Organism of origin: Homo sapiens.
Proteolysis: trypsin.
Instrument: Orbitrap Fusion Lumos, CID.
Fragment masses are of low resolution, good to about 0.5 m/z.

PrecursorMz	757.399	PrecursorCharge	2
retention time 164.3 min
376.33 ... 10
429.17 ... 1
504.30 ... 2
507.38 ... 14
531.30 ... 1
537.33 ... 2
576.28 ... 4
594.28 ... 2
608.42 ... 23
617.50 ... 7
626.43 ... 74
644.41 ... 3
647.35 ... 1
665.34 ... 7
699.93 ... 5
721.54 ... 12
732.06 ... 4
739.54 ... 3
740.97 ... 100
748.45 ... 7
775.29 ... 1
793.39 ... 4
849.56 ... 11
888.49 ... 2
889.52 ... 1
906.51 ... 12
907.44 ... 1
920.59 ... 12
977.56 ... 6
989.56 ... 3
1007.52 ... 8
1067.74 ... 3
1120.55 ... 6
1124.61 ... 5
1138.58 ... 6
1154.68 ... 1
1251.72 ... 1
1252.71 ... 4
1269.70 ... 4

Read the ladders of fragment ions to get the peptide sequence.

A neutral mass of 1512.783 Da follows from the precursor at m/z 757.399 with charge 2+.

Stepping through the y ions from the C-terminus, beginning from water plus a proton (19.018):
y1 376.33: +357.31 = K(+229.16)
y2 507.38: +131.05 = M
y3 608.42: +101.04 = T
y4 721.54: +113.12 = L/I
y5 849.56: +128.02 = Q
y6 920.59: +71.03 = A
y7 1067.74: +147.15 = F
Taking the last y ion from MH+ leaves 446.05 = residues not identified by this step

b series, read from the N-terminus, beginning at a proton (1.007):
b ion 594.28: +593.27 = residues not identified by this step
b ion 665.34: +71.06 = A
b ion 793.39: +128.05 = Q
b ion 906.51: +113.12 = L/I
b ion 1007.52: +101.01 = T
b ion 1138.58: +131.06 = M
Last b -> MH+ - H2O (whole peptide): 357.20 = K(+229.16)

So far the sequence reads [446.05]FAQLTMK[TMT6plex], with masses in place of the unread parts. L = Leu or Ile.

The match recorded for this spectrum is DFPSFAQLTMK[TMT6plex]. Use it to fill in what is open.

446.05 = DFPS (calculated 446.180)
The peptide's calculated mass is 1512.785 Da.

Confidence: near certain, 99%
Peak labels: 376.33 is y1; 507.38 is y2; 576.28 is b5-H2O; 594.28 is b5; 608.42 is y3; 617.50 is y9-H2O 2+; 626.43 is y9 2+; 647.35 is b6-H2O; 665.34 is b6; 699.93 is y10 2+; 721.54 is y4; 748.45 is precursor-H2O 2+; 793.39 is b7; 849.56 is y5; 888.49 is b8-H2O; 906.51 is b8; 907.44 is b8 isotope; 920.59 is y6; 989.56 is b9-H2O; 1007.52 is b9; 1067.74 is y7; 1120.55 is b10-H2O; 1138.58 is b10